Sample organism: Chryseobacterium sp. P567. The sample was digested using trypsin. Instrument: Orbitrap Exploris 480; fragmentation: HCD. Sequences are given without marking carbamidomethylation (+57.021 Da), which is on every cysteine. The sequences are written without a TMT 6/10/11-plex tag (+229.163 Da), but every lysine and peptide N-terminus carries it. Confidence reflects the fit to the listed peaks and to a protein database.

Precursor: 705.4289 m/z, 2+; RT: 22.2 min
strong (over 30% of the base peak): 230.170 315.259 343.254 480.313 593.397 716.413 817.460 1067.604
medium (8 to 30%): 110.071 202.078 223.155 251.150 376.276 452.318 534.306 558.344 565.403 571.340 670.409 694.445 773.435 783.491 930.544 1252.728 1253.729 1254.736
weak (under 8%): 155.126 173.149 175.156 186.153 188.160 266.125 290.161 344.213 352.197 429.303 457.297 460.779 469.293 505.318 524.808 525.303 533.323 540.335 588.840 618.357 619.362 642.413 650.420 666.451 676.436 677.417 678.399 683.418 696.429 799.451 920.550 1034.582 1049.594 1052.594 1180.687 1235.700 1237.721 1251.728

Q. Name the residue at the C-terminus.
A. K (lysine).

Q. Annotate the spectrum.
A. 376.276 (y1 +K), 505.318 (y2 +E), 619.362 (y3 +N), 716.413 (y4 +P), 817.460 (y5 +T), 930.544 (y6 +I), 1067.604 (y7 +H), 534.306 (y7^2+), 343.254 (b1 +I), 480.313 (b2 +H), 593.397 (b3 +I), 694.445 (b4 +T), 1034.582 (b7 +PNE), 799.451 (y5-18), 1049.594 (y7-18), 525.303 (y7-18^2+), 676.436 (b4-18), 315.259 (a1), 452.318 (a2), 565.403 (a3), 666.451 (a4), 696.429 (prec-18^2+), 223.155 (int. HI-28), 251.150 (int. HI), 352.197 (int. HIT), 110.071 (H immonium), 230.170 (whole tag)

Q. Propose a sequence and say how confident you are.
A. IHITPNEK
ID confidence: almost certain

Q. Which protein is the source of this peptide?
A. GNAT family N-acetyltransferase (EG352_00190, A0AAD0YS47, Chryseobacterium indologenes), residues 334 to 341; the same sequence is also encoded elsewhere (other genes: 5).